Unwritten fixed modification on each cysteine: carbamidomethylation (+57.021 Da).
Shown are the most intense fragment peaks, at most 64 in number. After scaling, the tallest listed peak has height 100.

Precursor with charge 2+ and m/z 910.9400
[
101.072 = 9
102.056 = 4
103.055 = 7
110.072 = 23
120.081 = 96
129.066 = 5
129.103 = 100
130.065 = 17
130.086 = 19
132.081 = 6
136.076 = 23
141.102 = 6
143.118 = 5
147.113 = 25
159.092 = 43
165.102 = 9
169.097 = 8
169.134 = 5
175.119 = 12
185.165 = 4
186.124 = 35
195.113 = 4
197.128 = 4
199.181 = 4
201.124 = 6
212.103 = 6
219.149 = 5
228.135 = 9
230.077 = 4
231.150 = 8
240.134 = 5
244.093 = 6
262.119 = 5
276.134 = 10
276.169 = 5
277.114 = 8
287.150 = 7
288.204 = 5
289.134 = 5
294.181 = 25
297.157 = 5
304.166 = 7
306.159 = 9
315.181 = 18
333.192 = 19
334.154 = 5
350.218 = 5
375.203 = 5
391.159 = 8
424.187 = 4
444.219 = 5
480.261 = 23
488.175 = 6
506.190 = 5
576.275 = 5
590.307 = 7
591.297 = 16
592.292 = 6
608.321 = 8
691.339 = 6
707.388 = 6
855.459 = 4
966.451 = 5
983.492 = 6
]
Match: GKFQDNFEFVQWFK with an M+1 precursor
How sure: tentative, 60%
Other candidates: GKFQDN[+0.9840]FEFVQWFK, doubtful, 25%
From protein: Microtubule-associated protein RP/EB family member 1 (MAPRE1, Q15691); Position in protein: 99-112; Precursor neutral mass: 1819.865 Da (M+1 peak)
Labelled peaks (top candidate):
147.11	y1
294.18	y2
480.26	y3
608.32	y4
707.39	y5
983.49	y7
186.12	b2
333.19	b3
576.28	b5
129.10	y1-H2O
130.09	y1-NH3
276.17	y2-H2O
590.31	y4-H2O
591.30	y4-NH3
169.10	b2-NH3
315.18	b3-H2O
228.14	internal VQ
230.08	internal DN
244.09	internal QD
262.12	internal NF
276.13	internal FQ
306.16	internal WF-CO
334.15	internal WF
375.20	internal FVQ
391.16	internal FQD
424.19	internal FEF
506.19	internal DNFE
101.07	imm Q
102.06	imm E
120.08	imm F
159.09	imm W

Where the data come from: Biological source: Homo sapiens. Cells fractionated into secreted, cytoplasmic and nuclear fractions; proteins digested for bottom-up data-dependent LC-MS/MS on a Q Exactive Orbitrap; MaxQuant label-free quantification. Protease used: trypsin. Peptide fragmentation: HCD.